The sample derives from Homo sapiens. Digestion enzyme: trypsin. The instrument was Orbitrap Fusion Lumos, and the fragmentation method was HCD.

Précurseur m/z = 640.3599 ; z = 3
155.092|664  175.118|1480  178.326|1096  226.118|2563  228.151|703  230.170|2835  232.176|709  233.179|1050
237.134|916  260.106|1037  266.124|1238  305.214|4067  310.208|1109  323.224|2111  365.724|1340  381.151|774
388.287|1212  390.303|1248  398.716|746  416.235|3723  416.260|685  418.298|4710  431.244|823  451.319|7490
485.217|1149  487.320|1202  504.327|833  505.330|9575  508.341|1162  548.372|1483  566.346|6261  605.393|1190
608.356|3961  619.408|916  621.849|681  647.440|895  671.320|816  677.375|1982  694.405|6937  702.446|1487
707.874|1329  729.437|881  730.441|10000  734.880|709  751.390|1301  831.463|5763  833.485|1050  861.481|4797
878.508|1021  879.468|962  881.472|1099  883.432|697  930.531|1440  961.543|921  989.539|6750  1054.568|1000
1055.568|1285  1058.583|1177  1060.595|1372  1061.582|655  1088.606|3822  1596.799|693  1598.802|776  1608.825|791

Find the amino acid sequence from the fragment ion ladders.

Charge 3+ and m/z 640.3599 put the neutral mass of the precursor at 1918.058 Da.

y ladder as read from the C-terminus, with water plus a proton (19.018) as the base:
y1 451.319: +432.301 = K(+304.21)
y2 566.346: +115.027 = D
y3 694.405: +128.059 = Q
y4 831.463: +137.058 = H
y5 930.531: +99.068 = V
y6 1058.583: +128.052 = Q
Going from the last y ion to the whole peptide (MH+): 860.48 = a gap (residues unknown)

b series, read from the N-terminus, beginning at a proton (1.007):
b1 418.298: +417.291 = L/I with the terminal +304.21
b2 505.330: +87.032 = S
b4 730.441: +225.111 = a gap that could be P + Q
b5 861.481: +131.040 = M
b6 989.539: +128.058 = Q
b7 1088.606: +99.067 = V

Result: [TMTpro]-LS{225.111}MQVHQDK[TMTpro], incomplete where a mass is shown. L stands for leucine or isoleucine, which have the same mass.

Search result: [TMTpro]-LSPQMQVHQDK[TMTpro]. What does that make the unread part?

Gap 225.111 -> PQ (225.111)
Its calculated mass is 1918.059 Da, and the precursor gives 1918.058.

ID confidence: near certain, 99%
Fragment assignments: {"226.118": "internal-PQ", "237.134": "internal-VH", "260.106": "internal-QM", "266.124": "internal-HQ", "305.214": "intact tag", "381.151": "internal-HQD", "390.303": "a1", "416.235": "y4 2+", "418.298": "b1", "451.319": "y1", "485.217": "internal-PQMQ", "487.320": "b2-H2O", "505.330": "b2", "566.346": "y2", "694.405": "y3", "702.446": "a4", "707.874": "y9 2+", "730.441": "b4", "734.880": "b10 2+", "751.390": "y10 2+", "831.463": "y4", "833.485": "a5", "861.481": "b5", "930.531": "y5", "961.543": "a6", "989.539": "b6", "1058.583": "y6", "1088.606": "b7"}